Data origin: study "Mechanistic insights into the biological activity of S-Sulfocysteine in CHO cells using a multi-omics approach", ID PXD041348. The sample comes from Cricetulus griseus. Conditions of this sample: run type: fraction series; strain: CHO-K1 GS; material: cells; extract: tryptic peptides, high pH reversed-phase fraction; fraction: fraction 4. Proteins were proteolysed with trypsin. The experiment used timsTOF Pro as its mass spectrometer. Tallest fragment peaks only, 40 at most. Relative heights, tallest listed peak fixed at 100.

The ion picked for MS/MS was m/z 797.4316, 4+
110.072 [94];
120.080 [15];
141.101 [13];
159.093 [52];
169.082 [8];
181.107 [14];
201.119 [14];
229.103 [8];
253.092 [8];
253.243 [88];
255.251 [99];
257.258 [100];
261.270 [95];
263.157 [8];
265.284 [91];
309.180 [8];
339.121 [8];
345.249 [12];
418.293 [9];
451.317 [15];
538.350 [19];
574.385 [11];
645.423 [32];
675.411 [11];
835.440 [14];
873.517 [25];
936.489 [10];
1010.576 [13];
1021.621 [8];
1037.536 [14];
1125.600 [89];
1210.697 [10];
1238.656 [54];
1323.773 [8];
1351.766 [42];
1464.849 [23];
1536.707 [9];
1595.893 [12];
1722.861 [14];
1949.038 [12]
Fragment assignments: y1 (451.317), y2 (538.350), y3 (675.411), y4 (835.440), y5 (936.489), y6 (1037.536), y12 (1722.861), y14 (1949.038), b1 (418.293), b3 (574.385), b4 (645.423), b6 (873.517), b7 (1010.576), b8 (1125.600), b10 (1351.766), b11 (1464.849), a10 (1323.773), int HD (253.092), immonium H (110.072), immonium W (159.093)
Peptide: (+304.21)-IVGAPMHDLLLWNNATVTTC(+57.02)HSK(+304.21), 99%
Modifications: a TMTpro tag on the N-terminus, carbamidomethylation on C20 and a TMTpro tag on K23
Elemental formula: C129[13C]14H230N34[15N]4O39S2
Monoisotopic mass: 3185.6975 Da
Intensity explained: 43%
Bonds covered: 15 of 22
Precursor neutral mass: 3185.697 Da